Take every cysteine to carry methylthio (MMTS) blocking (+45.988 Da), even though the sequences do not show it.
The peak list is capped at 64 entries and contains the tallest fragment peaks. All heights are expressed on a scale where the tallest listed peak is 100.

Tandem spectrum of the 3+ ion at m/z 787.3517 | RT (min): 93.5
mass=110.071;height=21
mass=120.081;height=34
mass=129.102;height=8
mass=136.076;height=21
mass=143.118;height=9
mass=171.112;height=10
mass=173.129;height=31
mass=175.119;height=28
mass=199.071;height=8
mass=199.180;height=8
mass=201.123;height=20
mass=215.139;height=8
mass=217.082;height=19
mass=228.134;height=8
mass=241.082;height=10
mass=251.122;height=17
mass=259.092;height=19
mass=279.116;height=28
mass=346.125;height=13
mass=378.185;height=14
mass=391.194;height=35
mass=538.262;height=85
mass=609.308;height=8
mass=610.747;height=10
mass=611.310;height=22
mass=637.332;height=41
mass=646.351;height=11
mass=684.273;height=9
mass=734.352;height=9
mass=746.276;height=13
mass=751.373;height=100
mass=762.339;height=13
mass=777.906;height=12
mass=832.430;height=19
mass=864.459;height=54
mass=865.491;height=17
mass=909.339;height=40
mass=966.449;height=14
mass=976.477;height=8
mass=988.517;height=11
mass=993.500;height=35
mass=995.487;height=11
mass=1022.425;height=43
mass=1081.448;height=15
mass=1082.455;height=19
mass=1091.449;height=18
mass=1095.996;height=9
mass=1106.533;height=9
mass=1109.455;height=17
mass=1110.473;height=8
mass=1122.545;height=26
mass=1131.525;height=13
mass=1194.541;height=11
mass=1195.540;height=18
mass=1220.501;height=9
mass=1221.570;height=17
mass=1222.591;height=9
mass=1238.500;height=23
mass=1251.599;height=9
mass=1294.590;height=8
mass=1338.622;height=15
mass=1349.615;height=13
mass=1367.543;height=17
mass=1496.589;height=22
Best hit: TVMAHGCYLSEEELNVFSER [near certain, 99%]
Calculated monoisotopic mass: 2359.0283 Da
Error: +2.1 ppm
Share of listed intensity explained: 69%
Cleavages seen: 13 of 19
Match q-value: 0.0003
Source protein: Guanine deaminase (Gda, Q9WTT6)
Protein positions: 275-294
Taxon: Rattus norvegicus
Observed mass: 2359.033 Da
Explained peaks:
- H immonium, 110.071
- F immonium, 120.081
- Y immonium, 136.076
- a2, 173.129
- y1, 175.119
- int(SE-H2O), 199.071
- b2, 201.123
- int(SE), 217.082
- int(LN), 228.134
- int(EE-H2O), 241.082
- int(EE), 259.092
- int(SEE), 346.125
- y3, 391.194
- y4, 538.262
- b11-H2O^2, 610.747
- y5, 637.332
- b12^2, 684.273
- y6-NH3, 734.352
- b7, 746.276
- y6, 751.373
- y7, 864.459
- b8, 909.339
- y8-NH3, 976.477
- y8, 993.500
- b9, 1022.425
- b10-H2O, 1091.449
- b10, 1109.455
- y9, 1122.545
- b11-H2O, 1220.501
- b11, 1238.500
- y10, 1251.599
- y11, 1338.622
- b12, 1367.543
- b13, 1496.589

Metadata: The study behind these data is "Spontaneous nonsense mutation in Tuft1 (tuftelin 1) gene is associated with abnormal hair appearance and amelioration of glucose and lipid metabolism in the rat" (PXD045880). The sample under study is from Rattus norvegicus. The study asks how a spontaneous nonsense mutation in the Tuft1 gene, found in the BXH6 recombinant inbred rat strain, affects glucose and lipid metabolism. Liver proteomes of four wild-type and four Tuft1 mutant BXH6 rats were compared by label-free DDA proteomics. Recorded for this sample: strain: BXH6 recombinant inbred; material: liver; genotype: wild type. The digestion used trypsin. Instrument and fragmentation method: Orbitrap Exploris 480, HCD.